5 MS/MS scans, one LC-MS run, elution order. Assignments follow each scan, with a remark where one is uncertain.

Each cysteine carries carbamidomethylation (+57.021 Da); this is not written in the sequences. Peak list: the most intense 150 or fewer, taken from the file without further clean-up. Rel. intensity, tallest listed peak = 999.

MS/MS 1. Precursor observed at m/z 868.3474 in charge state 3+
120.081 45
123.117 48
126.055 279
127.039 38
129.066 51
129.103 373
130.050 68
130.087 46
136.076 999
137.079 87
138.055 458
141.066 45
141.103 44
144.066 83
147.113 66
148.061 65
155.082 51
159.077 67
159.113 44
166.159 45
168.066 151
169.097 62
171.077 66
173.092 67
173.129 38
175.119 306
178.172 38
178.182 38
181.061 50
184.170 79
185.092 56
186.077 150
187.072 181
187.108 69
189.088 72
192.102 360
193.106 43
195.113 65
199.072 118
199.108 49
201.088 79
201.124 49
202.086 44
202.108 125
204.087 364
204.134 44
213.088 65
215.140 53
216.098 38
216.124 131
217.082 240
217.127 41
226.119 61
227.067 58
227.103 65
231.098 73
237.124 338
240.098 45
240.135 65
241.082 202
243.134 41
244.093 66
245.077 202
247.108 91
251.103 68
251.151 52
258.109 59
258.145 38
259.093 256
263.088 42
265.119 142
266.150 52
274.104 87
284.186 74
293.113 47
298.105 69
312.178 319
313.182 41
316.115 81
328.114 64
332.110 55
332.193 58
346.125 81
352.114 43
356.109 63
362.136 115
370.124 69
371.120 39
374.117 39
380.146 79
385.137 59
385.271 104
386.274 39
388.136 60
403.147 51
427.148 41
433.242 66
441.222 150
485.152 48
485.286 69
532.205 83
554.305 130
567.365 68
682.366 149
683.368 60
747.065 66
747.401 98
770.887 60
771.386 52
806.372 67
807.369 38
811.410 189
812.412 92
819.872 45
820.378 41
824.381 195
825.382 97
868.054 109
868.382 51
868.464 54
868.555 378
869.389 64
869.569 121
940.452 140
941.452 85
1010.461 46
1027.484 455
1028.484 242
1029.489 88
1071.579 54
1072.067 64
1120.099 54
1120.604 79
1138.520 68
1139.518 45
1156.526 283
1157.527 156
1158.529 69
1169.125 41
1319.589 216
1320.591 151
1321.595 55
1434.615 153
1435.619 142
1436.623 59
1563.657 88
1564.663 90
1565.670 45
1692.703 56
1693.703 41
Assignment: YTDQ(+0.98)SGEEEEDYESEEQLQ(+0.98)HR
Assignment confidence: moderate, 80%
Runners-up: YTDQSGEEEEDYESEEQLQ(+0.98)HR with an M+1 precursor [very weak, 15%]
Either deamidation, or the instrument picked a heavier isotope.
Protein: Ubiquinone biosynthesis protein COQ9, mitochondrial (Coq9, Q8K1Z0)
Position in protein: 77-97
Peak annotations for the leading candidate:
| m/z | ion |
|---|---|
| 136.076 | imm(Y) |
| 137.079 | imm(Y) M+1 |
| 175.119 | y1 |
| 237.124 | a2 |
| 247.108 | b2-H2O |
| 265.119 | b2 |
| 274.104 | int. Q(+0.98)SG |
| 298.105 | int. GEE-H2O |
| 312.178 | y2 |
| 313.182 | y2 M+1 |
| 316.115 | int. GEE |
| 328.114 | int. TDQ(+0.98)-H2O |
| 332.110 | int. DQ(+0.98)S |
| 346.125 | int. TDQ(+0.98) |
| 356.109 | int. EED-H2O |
| 362.136 | b3-H2O |
| 370.124 | int. EEE-H2O |
| 374.117 | int. EED |
| 380.146 | b3 |
| 388.136 | int. EEE |
| 403.147 | int. Q(+0.98)SGE |
| 441.222 | y3 |
| 554.305 | y4 |
| 682.366 | y5 |
| 683.368 | y5 M+1 |
| 811.410 | y6 |
| 812.412 | y6 M+1 |
| 940.452 | y7 |
| 941.452 | y7 M+1 |
| 1010.461 | y8-NH3 |
| 1027.484 | y8 |
| 1028.484 | y8 M+1 |
| 1029.489 | y8 M+2 |
| 1138.520 | y9-H2O |
| 1139.518 | y9-H2O M+1 |
| 1156.526 | y9 |
| 1157.527 | y9 M+1 |
| 1158.529 | y9 M+2 |
| 1319.589 | y10 |
| 1320.591 | y10 M+1 |
| 1321.595 | y10 M+2 |
| 1434.615 | y11 |
| 1435.619 | y11 M+1 |
| 1436.623 | y11 M+2 |
| 1563.657 | y12 |
| 1564.663 | y12 M+1 |
| 1565.670 | y12 M+2 |
| 1692.703 | y13 |
| 1693.703 | y13 M+1 |

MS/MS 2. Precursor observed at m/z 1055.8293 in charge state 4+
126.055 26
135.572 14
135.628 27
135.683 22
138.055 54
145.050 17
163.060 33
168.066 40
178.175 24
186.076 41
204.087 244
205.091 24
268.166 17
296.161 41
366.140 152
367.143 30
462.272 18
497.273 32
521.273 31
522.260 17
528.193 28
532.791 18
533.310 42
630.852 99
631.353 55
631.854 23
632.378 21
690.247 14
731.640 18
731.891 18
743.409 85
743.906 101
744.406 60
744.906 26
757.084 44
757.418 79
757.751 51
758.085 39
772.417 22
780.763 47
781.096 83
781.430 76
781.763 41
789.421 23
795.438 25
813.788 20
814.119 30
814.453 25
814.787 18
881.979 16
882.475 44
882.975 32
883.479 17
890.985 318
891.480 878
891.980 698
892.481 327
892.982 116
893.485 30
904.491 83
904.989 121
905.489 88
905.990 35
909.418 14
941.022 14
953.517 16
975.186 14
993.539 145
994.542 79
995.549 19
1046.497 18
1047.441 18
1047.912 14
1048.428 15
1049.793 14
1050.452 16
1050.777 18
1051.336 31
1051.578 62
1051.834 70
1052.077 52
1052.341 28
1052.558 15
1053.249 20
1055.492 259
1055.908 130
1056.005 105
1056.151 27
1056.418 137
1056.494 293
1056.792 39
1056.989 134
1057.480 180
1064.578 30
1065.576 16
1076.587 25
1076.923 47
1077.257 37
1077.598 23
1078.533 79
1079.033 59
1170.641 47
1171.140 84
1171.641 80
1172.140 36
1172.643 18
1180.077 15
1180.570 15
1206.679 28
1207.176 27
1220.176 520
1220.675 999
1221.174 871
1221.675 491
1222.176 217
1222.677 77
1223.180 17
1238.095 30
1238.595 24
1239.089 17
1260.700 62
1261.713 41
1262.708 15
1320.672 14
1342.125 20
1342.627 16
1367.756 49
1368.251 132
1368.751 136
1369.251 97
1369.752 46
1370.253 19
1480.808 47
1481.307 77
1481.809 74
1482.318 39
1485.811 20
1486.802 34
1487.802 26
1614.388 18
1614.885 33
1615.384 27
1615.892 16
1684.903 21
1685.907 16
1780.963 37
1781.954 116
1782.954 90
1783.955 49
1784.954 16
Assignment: no peptide assigned

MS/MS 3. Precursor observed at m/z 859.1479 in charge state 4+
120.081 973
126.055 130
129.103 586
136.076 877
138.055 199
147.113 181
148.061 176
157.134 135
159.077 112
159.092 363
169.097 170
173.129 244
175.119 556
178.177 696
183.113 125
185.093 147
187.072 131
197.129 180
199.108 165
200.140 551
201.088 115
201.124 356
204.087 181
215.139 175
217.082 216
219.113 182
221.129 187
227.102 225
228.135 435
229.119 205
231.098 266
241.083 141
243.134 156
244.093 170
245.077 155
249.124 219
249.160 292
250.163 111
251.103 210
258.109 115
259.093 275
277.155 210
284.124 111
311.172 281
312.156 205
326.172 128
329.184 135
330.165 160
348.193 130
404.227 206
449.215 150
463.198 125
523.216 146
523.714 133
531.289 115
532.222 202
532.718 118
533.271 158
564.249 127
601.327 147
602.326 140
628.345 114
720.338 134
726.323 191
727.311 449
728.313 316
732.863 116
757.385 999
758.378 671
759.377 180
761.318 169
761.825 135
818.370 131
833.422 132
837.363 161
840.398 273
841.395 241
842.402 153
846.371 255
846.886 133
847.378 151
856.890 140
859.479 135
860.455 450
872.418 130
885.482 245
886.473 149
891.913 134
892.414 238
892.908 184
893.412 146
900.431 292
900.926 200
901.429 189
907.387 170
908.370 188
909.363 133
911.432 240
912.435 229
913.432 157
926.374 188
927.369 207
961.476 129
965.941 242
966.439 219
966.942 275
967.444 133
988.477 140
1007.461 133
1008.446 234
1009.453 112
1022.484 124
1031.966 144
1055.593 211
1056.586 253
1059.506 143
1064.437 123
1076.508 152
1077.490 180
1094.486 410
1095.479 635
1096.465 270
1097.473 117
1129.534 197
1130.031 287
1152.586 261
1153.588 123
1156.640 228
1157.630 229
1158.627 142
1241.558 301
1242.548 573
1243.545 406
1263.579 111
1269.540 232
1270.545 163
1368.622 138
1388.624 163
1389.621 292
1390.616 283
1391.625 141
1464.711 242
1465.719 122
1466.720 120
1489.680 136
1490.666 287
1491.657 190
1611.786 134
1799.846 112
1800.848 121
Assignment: EGSSHNWQHITDQ(+0.98)IGMFCFTGLKPEQ(+0.98)VER
Assignment confidence: strong, 95%
Mods: deamidation on Q13 and deamidation on Q26
Peak annotations:
| m/z | ion |
|---|---|
| 120.081 | imm(F) |
| 159.077 | a2 |
| 159.092 | imm(W) |
| 175.119 | y1 |
| 187.072 | b2 |
| 312.156 | int. ITD-H2O |
| 330.165 | int. ITD |
| 523.216 | b9-H2O++ |
| 523.714 | b9-H2O++ M+1 |
| 532.222 | b9++ |
| 732.863 | y12++ |
| 758.378 | y6 |
| 759.377 | y6 M+1 |
| 761.318 | b13++ |
| 761.825 | b13++ M+1 |
| 837.363 | b15-H2O++ |
| 846.371 | b15++ |
| 886.473 | y7 |
| 891.913 | y15-NH3++ |
| 892.414 | y15-NH3++ M+1 |
| 892.908 | y15-NH3++ M+2 |
| 893.412 | y15-NH3++ M+3 |
| 900.431 | y15++ |
| 900.926 | y15++ M+1 |
| 901.429 | y15++ M+2 |
| 908.370 | b8-H2O |
| 926.374 | b8 |
| 927.369 | b8 M+1 |
| 1056.586 | y9 |
| 1129.534 | y19++ |
| 1130.031 | y19++ M+1 |
| 1157.630 | y10 |
| 1158.627 | y10 M+1 |
| 1464.711 | y12 |
| 1465.719 | y12 M+1 |
| 1466.720 | y12 M+2 |
| 1611.786 | y13 |
| 1799.846 | y15 |
| 1800.848 | y15 M+1 |

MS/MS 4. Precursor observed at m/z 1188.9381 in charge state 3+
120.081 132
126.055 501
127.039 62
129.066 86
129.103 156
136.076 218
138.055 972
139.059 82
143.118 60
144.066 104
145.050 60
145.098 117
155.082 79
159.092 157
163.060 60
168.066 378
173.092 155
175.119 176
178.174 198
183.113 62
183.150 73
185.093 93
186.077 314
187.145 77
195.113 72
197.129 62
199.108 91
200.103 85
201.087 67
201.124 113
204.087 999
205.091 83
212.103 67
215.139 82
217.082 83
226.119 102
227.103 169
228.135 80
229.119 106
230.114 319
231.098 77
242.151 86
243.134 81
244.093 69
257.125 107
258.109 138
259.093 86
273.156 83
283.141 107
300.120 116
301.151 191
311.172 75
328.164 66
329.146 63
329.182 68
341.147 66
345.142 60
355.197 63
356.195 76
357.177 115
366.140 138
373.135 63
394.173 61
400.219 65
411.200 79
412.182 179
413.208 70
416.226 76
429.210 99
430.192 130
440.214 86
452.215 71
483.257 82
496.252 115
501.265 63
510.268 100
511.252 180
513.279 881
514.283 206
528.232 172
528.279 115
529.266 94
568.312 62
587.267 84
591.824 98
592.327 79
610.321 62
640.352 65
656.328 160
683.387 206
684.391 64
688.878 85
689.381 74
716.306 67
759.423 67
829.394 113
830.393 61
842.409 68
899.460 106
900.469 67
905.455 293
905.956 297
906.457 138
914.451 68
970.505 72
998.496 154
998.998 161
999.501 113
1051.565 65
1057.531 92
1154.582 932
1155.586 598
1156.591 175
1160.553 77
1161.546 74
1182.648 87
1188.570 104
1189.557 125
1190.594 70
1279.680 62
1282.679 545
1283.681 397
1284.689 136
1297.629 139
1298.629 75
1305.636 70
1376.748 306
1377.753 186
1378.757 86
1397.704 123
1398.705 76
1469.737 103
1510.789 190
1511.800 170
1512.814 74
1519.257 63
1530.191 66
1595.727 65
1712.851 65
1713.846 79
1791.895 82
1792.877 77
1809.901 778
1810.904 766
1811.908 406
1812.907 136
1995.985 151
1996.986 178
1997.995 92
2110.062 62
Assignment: TAGAQVVLTDQ(+0.98)ELQLWPSDLDKPSASEGLPPGSR with an M+1 precursor
Assignment confidence: moderate, 75%
Runners-up: TAGAQVVLTDQ(+0.98)ELQ(+0.98)LWPSDLDKPSASEGLPPGSR [very weak, 10%]
Protein: 2',3'-cyclic-nucleotide 3'-phosphodiesterase (Cnp, P16330)
Position in protein: 294-327
Peak annotations for the leading candidate:
| m/z | ion |
|---|---|
| 129.066 | int. AG |
| 145.098 | a2 |
| 155.082 | b2-H2O |
| 159.092 | imm(W) |
| 173.092 | b2 |
| 175.119 | y1 |
| 185.093 | int. PS |
| 187.145 | int. LT-CO |
| 195.113 | int. PP |
| 197.129 | int. LT-H2O |
| 200.103 | y4-NH3++ |
| 201.124 | int. DL-CO |
| 212.103 | b3-H2O |
| 215.139 | int. LT |
| 217.082 | int. TD |
| 228.135 | int. QV |
| 229.119 | int. DL |
| 230.114 | b3 |
| 231.098 | int. Q(+0.98)E-CO |
| 242.151 | int. LQ |
| 243.134 | int. EL |
| 257.125 | int. GAQ |
| 259.093 | int. Q(+0.98)E |
| 273.156 | a4 |
| 283.141 | b4-H2O |
| 300.120 | int. PSD |
| 301.151 | b4 |
| 328.164 | int. AGAQ |
| 345.142 | int. ASEG |
| 356.195 | int. GAQV |
| 411.200 | b5-H2O |
| 412.182 | b5-NH3 |
| 416.226 | y4 |
| 429.210 | b5 |
| 496.252 | y5-NH3 |
| 510.268 | b6-H2O |
| 511.252 | b6-NH3 |
| 513.279 | y5 |
| 514.283 | y5 M+1 |
| 528.232 | int. PSDLD |
| 528.279 | b6 |
| 529.266 | y11++ |
| 610.321 | b7-NH3 |
| 656.328 | int. PSDLDK |
| 683.387 | y7 |
| 684.391 | y7 M+1 |
| 899.460 | y9 |
| 900.469 | y9 M+1 |
| 905.455 | y18++ |
| 905.956 | y18++ M+1 |
| 906.457 | y18++ M+2 |
| 970.505 | y10 |
| 998.496 | y19++ |
| 998.998 | y19++ M+1 |
| 999.501 | y19++ M+2 |
| 1057.531 | y11 |
| 1154.582 | y12 |
| 1155.586 | y12 M+1 |
| 1156.591 | y12 M+2 |
| 1282.679 | y13 |
| 1283.681 | y13 M+1 |
| 1284.689 | y13 M+2 |
| 1397.704 | y14 |
| 1398.705 | y14 M+1 |
| 1510.789 | y15 |
| 1511.800 | y15 M+1 |
| 1512.814 | y15 M+2 |
| 1712.851 | y17 |
| 1713.846 | y17 M+1 |
| 1791.895 | y18-H2O |
| 1792.877 | y18-NH3 |
| 1809.901 | y18 |
| 1810.904 | y18 M+1 |
| 1811.908 | y18 M+2 |
| 1812.907 | y18 M+3 |
| 1995.985 | y19 |
| 1996.986 | y19 M+1 |
| 1997.995 | y19 M+2 |

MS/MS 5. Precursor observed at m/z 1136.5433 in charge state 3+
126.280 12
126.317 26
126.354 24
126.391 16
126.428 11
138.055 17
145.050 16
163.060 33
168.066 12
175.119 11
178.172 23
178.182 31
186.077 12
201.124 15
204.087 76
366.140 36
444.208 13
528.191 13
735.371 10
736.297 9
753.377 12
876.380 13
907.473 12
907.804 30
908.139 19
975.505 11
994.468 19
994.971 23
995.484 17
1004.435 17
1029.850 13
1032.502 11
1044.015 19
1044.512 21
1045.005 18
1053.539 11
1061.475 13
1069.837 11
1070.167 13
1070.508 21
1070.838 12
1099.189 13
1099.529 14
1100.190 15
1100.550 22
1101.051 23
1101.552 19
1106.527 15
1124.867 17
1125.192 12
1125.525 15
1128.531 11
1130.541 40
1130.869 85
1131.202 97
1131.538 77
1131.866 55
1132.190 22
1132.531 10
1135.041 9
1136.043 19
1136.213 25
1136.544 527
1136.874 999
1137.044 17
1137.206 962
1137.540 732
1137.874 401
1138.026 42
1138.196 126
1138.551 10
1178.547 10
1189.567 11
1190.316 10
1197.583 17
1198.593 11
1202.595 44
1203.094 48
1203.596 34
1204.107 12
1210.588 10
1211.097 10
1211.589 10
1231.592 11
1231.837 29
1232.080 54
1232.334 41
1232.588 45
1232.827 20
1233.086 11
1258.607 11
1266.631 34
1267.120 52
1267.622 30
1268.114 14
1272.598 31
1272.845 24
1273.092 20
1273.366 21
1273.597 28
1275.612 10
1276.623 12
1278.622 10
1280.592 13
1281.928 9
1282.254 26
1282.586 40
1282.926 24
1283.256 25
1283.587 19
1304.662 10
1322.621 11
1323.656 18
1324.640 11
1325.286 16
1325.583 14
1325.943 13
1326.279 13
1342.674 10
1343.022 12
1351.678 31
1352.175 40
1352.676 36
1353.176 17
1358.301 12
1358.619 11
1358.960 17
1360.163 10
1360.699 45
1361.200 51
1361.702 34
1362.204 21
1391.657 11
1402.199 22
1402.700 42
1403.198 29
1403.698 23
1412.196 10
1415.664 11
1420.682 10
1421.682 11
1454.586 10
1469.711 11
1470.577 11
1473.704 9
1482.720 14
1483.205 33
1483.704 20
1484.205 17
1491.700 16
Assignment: LSDQ(+0.98)CTGLQGFLVFHSFGGGTGSGFTSLLMER
Assignment confidence: weak, 45%
Peak annotations:
| m/z | ion |
|---|---|
| 175.119 | y1 |
| 201.124 | b2 |
| 876.380 | b8 |
| 994.468 | y19++ |
| 994.971 | y19++ M+1 |
| 1004.435 | b9 |
| 1044.015 | y20++ |
| 1044.512 | y20++ M+1 |
| 1045.005 | y20++ M+2 |
| 1053.539 | y9 |
| 1061.475 | b10 |
| 1069.837 | y30+++ |
| 1070.167 | y30+++ M+1 |
| 1070.508 | y30+++ M+2 |
| 1070.838 | y30+++ M+3 |
| 1100.550 | y21++ |
| 1101.051 | y21++ M+1 |
| 1101.552 | y21++ M+2 |
| 1130.541 | parent-H2O+++ |
| 1130.869 | parent-H2O+++ M+1 |
| 1131.202 | parent-H2O+++ M+2 |
| 1131.538 | parent-H2O+++ M+3 |
| 1136.544 | parent+++ |
| 1136.874 | parent+++ M+1 |
| 1137.206 | parent+++ M+2 |
| 1137.540 | parent+++ M+3 |
| 1197.583 | y11 |
| 1198.593 | y11 M+1 |
| 1202.595 | y23++ |
| 1203.094 | y23++ M+1 |
| 1203.596 | y23++ M+2 |
| 1204.107 | y23++ M+3 |
| 1266.631 | y24++ |
| 1351.678 | y26++ |
| 1352.175 | y26++ M+1 |
| 1352.676 | y26++ M+2 |
| 1353.176 | y26++ M+3 |
| 1402.199 | y27++ |
| 1402.700 | y27++ M+1 |
| 1403.198 | y27++ M+2 |
| 1403.698 | y27++ M+3 |
| 1420.682 | b13 |
| 1421.682 | b28-H2O++ |
| 1469.711 | y15 |
| 1473.704 | y28-NH3++ |

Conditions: Recorded for this sample: organism: Mus musculus; material: brain; treatment: sialidase. Enzymatic digestion was performed using trypsin. Instrument: Orbitrap Fusion Lumos; fragmentation: HCD.